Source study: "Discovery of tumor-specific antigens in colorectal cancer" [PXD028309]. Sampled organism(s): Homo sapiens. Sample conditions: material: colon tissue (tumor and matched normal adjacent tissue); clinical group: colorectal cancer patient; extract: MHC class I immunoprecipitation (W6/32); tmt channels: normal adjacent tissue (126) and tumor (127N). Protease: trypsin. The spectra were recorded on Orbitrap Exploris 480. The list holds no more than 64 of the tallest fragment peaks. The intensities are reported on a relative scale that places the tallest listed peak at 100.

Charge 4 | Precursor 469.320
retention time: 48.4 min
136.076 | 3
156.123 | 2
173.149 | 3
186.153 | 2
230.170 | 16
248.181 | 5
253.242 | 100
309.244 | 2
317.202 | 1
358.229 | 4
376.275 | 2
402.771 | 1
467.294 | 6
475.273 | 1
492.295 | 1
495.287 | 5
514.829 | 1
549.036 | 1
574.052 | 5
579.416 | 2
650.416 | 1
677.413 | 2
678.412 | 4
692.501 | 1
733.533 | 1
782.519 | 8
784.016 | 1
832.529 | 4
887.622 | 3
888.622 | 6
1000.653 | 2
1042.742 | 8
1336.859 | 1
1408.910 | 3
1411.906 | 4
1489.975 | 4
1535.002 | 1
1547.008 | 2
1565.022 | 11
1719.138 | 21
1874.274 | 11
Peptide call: (tmt)-SSAK(tmt)PVIK(tmt)K(tmt)
Confidence in the match: 90%
Mods: a TMT 6/10/11-plex tag on the N-terminus, a TMT 6/10/11-plex tag on K4, a TMT 6/10/11-plex tag on K8 and a TMT 6/10/11-plex tag on K9
Molecular formula: C75[13C]16H160N16[15N]4O20
Calculated monoisotopic mass: 1873.2536 Da
Matched intensity: 13%
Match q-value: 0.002
Taxon: Homo sapiens
Neutral mass: 1873.251 Da
Peak assignments:
136.076 | 3 ?
156.123 | 2 ?
173.149 | 3 ?
186.153 | 2 ?
230.170 | 16 intact tag
248.181 | 5 ?
253.242 | 100 ?
309.244 | 2 ?
317.202 | 1 b1
358.229 | 4 ?
376.275 | 2 y1
402.771 | 1 ?
467.294 | 6 ?
475.273 | 1 b3
492.295 | 1 ?
495.287 | 5 ?
514.829 | 1 b6 2+
549.036 | 1 ?
574.052 | 5 ?
579.416 | 2 ?
650.416 | 1 ?
677.413 | 2 ?
678.412 | 4 ?
692.501 | 1 ?
733.533 | 1 y2
782.519 | 8 ?
784.016 | 1 ?
832.529 | 4 b4
887.622 | 3 ?
888.622 | 6 ?
1000.653 | 2 ?
1042.742 | 8 y5
1336.859 | 1 ?
1408.910 | 3 ?
1411.906 | 4 ?
1489.975 | 4 ?
1535.002 | 1 ?
1547.008 | 2 ?
1565.022 | 11 ?
1719.138 | 21 ?
1874.274 | 11 ?